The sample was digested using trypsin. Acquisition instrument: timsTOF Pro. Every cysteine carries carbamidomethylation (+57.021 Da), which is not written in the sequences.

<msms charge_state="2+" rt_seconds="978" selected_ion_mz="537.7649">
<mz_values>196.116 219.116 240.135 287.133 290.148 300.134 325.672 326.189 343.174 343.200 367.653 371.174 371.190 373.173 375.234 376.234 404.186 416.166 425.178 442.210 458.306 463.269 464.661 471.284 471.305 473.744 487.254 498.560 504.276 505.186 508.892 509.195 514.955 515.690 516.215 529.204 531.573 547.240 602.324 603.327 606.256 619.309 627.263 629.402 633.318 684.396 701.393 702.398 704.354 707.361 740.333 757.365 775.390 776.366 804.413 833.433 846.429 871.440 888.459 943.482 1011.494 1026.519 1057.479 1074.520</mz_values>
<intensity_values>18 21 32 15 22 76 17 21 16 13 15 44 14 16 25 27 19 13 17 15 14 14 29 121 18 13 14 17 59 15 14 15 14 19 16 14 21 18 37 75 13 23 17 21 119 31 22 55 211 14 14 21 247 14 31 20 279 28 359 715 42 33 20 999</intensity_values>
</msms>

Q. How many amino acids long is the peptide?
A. The peptide has 10 residues.

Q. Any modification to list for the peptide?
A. Nope.

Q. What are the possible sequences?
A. MPAAAEESLR
Posterior probability: 0.99
Runners-up: -

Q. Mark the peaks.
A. 240.135 is internal PAA | 300.134 is b3 | 371.174 is b4 | 375.234 is y3 | 442.210 is b5 | 487.254 is y4-17 | 504.276 is y4 | 633.318 is y5 | 704.354 is y6 | 775.390 is y7 | 846.429 is y8 | 943.482 is y9 | 1074.520 is precursor